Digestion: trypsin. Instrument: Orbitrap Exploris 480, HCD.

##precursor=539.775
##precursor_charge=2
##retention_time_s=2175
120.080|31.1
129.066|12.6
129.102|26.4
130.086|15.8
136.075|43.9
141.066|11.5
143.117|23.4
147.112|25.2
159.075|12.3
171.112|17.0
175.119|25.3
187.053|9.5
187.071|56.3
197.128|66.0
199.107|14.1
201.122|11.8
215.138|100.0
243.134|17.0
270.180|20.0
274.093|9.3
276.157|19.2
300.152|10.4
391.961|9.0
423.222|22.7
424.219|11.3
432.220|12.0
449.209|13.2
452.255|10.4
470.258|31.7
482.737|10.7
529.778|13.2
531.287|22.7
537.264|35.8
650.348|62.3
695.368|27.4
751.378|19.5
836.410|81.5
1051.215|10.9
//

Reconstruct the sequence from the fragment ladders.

The precursor is at m/z 539.775, its charge is 2+, and its neutral mass is 1077.535 Da.

The y-ion series, read from the C-terminus, with a start of 19.018 (water plus a proton):
y1 147.112: +128.094 = K
y2 276.157: +129.045 = E
y3 423.222: +147.065 = F
y4 537.264: +114.042 = N
y5 650.348: +113.084 = L/I
y? 836.410: +186.062 = possibly W, or A + D, or E + G
Spacing between the final y ion and MH+: 242.13 = possibly E + L/I, or K + N

b ions in order from the N-terminus, measured from a proton (1.007):
b2 243.134: +242.127 = possibly E + L/I, or K + N
b3 300.152: +57.018 = G

b 300.152 plus y 650.348 differs from the neutral mass plus two protons by 129.05 = E

From these steps alone: <gap 242.127>GELNFEK. Mass does not tell L from I, so L stands for either.

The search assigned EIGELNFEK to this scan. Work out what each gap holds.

EI weighs 242.127, for the gap of 242.127.
Total: 1077.534 Da calculated, 1077.535 Da from the precursor.

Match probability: 99%
Identified fragments:
m/z 147.112: y1 +K
m/z 276.157: y2 +E
m/z 423.222: y3 +F
m/z 537.264: y4 +N
m/z 650.348: y5 +L
m/z 836.410: y7 +GE
m/z 243.134: b2 +EI
m/z 300.152: b3 +G
m/z 129.102: y1-18
m/z 130.086: y1-17
m/z 215.138: a2
m/z 143.117: int(IG-28)
m/z 159.075: int(GE-28)
m/z 171.112: int(IG)
m/z 187.071: int(GE)
m/z 120.080: immonium F